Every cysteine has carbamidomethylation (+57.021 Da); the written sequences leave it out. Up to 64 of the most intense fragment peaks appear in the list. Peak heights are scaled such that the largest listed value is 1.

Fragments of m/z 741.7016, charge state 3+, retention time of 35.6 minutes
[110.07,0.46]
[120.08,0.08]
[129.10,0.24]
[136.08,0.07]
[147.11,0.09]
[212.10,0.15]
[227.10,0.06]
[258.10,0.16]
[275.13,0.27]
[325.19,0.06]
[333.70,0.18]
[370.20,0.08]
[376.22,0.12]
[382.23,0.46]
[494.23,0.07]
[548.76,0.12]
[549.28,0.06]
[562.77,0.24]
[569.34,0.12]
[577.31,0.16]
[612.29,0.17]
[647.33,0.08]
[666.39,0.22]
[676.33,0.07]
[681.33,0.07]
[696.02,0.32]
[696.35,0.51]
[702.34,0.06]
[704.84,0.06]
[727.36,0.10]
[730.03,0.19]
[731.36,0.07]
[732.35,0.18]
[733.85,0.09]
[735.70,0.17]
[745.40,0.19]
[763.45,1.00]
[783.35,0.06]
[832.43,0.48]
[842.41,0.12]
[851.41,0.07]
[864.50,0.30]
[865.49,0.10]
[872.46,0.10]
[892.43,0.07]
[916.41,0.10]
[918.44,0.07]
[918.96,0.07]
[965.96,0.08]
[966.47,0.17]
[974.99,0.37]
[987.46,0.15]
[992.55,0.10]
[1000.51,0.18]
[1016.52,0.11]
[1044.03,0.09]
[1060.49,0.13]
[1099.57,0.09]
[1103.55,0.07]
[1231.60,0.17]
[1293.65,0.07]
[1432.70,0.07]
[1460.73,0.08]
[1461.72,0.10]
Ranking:
1. HHLENAVEGHVQTFTFTQK (very strong)
Calculated mass: 2222.0869 Da; Error: -1.7 ppm; Intensity explained: 43%; Cleavages seen: 11 of 18; From protein: E3 ubiquitin-protein ligase UBR2 (Ubr2, Q6WKZ8); Location: 937-955; Neutral mass: 2222.083 Da
Annotated peaks:
[110.07,0.46] = immonium H
[120.08,0.08] = immonium F
[129.10,0.24] = y1-H2O
[136.08,0.07] = n/a
[147.11,0.09] = y1
[212.10,0.15] = n/a
[227.10,0.06] = n/a
[258.10,0.16] = n/a
[275.13,0.27] = b2
[325.19,0.06] = n/a
[333.70,0.18] = n/a
[370.20,0.08] = b3-H2O
[376.22,0.12] = y3
[382.23,0.46] = n/a
[494.23,0.07] = b9^2
[548.76,0.12] = n/a
[549.28,0.06] = n/a
[562.77,0.24] = b10^2
[569.34,0.12] = n/a
[577.31,0.16] = n/a
[612.29,0.17] = b11^2
[647.33,0.08] = y11^2
[666.39,0.22] = n/a
[676.33,0.07] = b12^2
[681.33,0.07] = n/a
[696.02,0.32] = y18^3
[696.35,0.51] = y18^3 M+1
[702.34,0.06] = b6
[704.84,0.06] = n/a
[727.36,0.10] = n/a
[730.03,0.19] = n/a
[731.36,0.07] = n/a
[732.35,0.18] = n/a
[733.85,0.09] = n/a
[735.70,0.17] = precursor-H2O^3
[745.40,0.19] = n/a
[763.45,1.00] = n/a
[783.35,0.06] = n/a
[832.43,0.48] = n/a
[842.41,0.12] = b15-NH3^2
[851.41,0.07] = n/a
[864.50,0.30] = n/a
[865.49,0.10] = n/a
[872.46,0.10] = y7
[892.43,0.07] = n/a
[916.41,0.10] = n/a
[918.44,0.07] = y16^2
[918.96,0.07] = n/a
[965.96,0.08] = b17-H2O^2
[966.47,0.17] = b17-NH3^2
[974.99,0.37] = y17^2
[987.46,0.15] = b9
[992.55,0.10] = n/a
[1000.51,0.18] = y8
[1016.52,0.11] = n/a
[1044.03,0.09] = n/a
[1060.49,0.13] = n/a
[1099.57,0.09] = y9
[1103.55,0.07] = n/a
[1231.60,0.17] = n/a
[1293.65,0.07] = y11
[1432.70,0.07] = n/a
[1460.73,0.08] = n/a
[1461.72,0.10] = n/a

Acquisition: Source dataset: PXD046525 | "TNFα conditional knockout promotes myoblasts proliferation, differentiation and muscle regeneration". This sample is of Mus musculus origin. Digestion protease: trypsin. Acquisition: HCD on Orbitrap Exploris 480.